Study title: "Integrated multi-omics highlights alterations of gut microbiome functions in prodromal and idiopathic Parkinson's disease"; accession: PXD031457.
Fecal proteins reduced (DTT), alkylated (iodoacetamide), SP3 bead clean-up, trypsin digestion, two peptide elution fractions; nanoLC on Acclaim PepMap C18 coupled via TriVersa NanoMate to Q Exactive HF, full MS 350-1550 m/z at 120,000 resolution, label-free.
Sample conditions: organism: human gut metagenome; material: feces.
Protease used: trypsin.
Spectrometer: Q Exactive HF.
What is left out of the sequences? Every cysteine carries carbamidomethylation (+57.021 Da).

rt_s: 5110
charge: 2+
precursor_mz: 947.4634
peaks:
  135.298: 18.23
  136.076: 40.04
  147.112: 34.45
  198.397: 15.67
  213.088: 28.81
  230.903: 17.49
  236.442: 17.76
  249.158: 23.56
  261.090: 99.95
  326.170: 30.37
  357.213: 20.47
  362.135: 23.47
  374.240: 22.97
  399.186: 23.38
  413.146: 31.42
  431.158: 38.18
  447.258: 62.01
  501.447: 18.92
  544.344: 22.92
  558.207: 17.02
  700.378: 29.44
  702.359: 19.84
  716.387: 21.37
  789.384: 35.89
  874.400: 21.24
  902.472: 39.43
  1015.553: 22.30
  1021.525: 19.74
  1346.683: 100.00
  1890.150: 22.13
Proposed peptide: METSVPDIYAAGDAVQVK (probable)
PTMs: none | Molecular formula: C82H132N20O29S | Precursor mass error: -3.6 ppm | Bond coverage: 8 of 17 | Observed mass: 1892.912 Da
Peak assignments: 136.076 Y immonium, 147.112 y1, 261.090 b2, 326.170 internal PDI, 357.213 y3-NH3, 362.135 b3, 374.240 y3, 399.186 internal SVPD, 431.158 b4-H2O, 544.344 y5, 716.387 y7, 1021.525 y10, 1346.683 y13